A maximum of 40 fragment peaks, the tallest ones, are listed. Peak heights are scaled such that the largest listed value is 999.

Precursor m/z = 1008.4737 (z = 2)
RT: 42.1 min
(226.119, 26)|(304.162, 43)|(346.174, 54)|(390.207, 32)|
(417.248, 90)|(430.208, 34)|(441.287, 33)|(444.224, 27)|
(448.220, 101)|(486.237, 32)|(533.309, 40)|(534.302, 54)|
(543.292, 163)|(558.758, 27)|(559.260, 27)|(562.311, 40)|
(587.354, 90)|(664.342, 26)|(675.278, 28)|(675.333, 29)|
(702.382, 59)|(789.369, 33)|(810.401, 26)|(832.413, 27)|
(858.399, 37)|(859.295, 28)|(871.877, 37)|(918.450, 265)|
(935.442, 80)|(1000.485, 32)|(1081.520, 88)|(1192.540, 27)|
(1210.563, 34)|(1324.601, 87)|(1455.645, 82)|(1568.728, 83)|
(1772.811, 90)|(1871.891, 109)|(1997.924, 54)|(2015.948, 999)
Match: GSVGFLMNEYSEDGLLER
Conf.: firm, 99%
Mods: none | Formula: C87H134N22O31S | Explained intensity: 80% | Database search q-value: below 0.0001 | Protein match: NAD kinase (nadK, P58056) | Protein's organism: Caulobacter vibrioides | Precursor neutral mass: 2014.933 Da
Fragment ions:
2015.948  precursor
918.450  y8
543.292  b6-H2O
1871.891  y16
448.220  b5
417.248  y3
587.354  y5
1772.811  y15
1081.520  y9
1324.601  y11
1568.728  y13
1455.645  y12
935.442  b9
702.382  y6
304.162  y2
858.399  y14²⁺
430.208  b5-H2O
1210.563  y10
789.369  b8-NH3
1192.540  y10-H2O
226.119  b3-H2O

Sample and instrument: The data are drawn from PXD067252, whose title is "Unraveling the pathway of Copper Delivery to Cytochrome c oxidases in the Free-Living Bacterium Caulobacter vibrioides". organism=Caulobacter vibrioides NA1000. Conditions of this sample: strain: NA1000; material: whole cells. Enzyme used for proteolysis: trypsin. Measurements were performed with timsTOF Pro as the instrument.